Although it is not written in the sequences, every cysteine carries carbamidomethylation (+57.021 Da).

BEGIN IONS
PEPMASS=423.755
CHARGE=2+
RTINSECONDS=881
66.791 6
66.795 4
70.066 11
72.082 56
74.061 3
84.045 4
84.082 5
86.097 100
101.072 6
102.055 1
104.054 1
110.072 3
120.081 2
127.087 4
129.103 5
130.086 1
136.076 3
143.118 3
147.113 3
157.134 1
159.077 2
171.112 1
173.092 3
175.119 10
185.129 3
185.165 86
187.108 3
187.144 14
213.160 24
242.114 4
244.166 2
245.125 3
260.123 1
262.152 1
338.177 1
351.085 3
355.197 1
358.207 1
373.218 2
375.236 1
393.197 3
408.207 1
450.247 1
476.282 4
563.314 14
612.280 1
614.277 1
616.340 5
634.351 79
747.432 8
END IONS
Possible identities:
* VLATTVSR (confidence 0.99)
Mods: none | Elemental formula: C36H67N11O12 | Monoisotopic mass: 845.4971 Da | Backbone bonds with an ion: 5 of 7
Identified fragments:
175.119  y1
262.152  y2
563.314  y5
634.351  y6
747.432  y7
213.160  b2
245.125  y2-NH3
616.340  y6-H2O
185.165  a2
157.134  int(LA-CO)
173.092  int(AT)
185.129  int(LA)
187.108  int(VS)
72.082  imm. V
74.061  imm. T
86.097  imm. L/I

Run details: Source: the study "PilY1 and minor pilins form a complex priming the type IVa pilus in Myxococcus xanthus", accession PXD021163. Source species: Myxococcus xanthus DK 1622. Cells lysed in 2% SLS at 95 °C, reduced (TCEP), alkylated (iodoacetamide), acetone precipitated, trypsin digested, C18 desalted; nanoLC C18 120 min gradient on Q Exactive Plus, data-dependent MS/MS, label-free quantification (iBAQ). Experimental condition: strain: DK1622 derivative. Enzymatic digestion was performed using trypsin.